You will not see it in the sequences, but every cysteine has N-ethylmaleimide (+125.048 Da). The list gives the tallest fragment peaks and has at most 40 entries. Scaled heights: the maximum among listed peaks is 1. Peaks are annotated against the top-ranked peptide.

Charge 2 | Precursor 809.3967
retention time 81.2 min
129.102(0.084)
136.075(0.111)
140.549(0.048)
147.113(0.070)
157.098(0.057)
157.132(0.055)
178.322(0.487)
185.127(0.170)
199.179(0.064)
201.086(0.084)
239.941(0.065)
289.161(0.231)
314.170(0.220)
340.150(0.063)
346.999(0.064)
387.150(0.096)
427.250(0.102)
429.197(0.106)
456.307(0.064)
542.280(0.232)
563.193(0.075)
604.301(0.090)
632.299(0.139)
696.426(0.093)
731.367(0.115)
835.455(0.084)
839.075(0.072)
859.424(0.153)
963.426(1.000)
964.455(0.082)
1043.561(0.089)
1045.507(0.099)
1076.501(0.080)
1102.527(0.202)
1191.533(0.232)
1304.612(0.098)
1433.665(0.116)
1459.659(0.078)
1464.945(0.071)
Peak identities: 147.113 y1 +K, 604.301 y5, 963.426 y8 +PMM, 1076.501 y9 +I, 1191.533 y10 +D, 1304.612 y11 +L, 1433.665 y12 +E, 185.127 b2 +LA, 314.170 b3 +E, 427.250 b4 +L, 542.280 b5 +D, 129.102 y1-H2O, 157.132 a2, 201.086 internal AE, 429.197 internal AELD
Possible identities:
1. LAELDIPMMVEDNK	0.99
Precursor mass error: -0.1 ppm
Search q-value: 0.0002

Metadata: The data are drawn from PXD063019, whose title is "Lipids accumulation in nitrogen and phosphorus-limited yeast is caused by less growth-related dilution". Organisms in this study: Yarrowia lipolytica and Rhodotorula toruloides. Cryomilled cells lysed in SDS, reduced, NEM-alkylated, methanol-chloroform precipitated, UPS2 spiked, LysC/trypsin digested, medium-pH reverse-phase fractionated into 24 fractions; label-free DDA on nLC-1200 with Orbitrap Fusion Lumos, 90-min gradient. The sample: strain: IFO0880; material: cells; method: label-free data-dependent acquisition, Orbitrap Fusion Lumos. The protein sample was treated with trypsin for digestion. Fragmented by HCD.